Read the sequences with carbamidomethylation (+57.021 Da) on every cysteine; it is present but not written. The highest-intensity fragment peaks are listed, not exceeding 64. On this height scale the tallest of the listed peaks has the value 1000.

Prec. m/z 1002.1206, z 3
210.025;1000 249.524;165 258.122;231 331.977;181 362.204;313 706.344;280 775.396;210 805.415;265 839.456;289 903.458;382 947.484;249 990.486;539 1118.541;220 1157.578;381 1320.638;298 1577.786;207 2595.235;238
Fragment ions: 362.204 y3, 903.458 y8, 990.486 y9, 1118.541 y10, 706.344 b6, 805.415 b7, 947.484 b9
Assignment: SFDDKIVAASSDWDSDFQSADQNLSQK
Posterior probability: 90%
PTMs: none | Calculated monoisotopic mass: 3003.3370 Da | Precursor mass error: +1.0 ppm | Share of listed intensity explained: 41% | Bonds covered: 7 of 26 | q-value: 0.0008 | Precursor neutral mass: 3003.340 Da | Order taken from the database: S1-I6, S10-F17, A20-L24, S25-K27

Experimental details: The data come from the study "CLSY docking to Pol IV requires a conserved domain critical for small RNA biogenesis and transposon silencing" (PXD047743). Organism: Arabidopsis thaliana. The sample: material: flowers, immunoprecipitated. Protease: trypsin. Mass spectrometer: Q Exactive.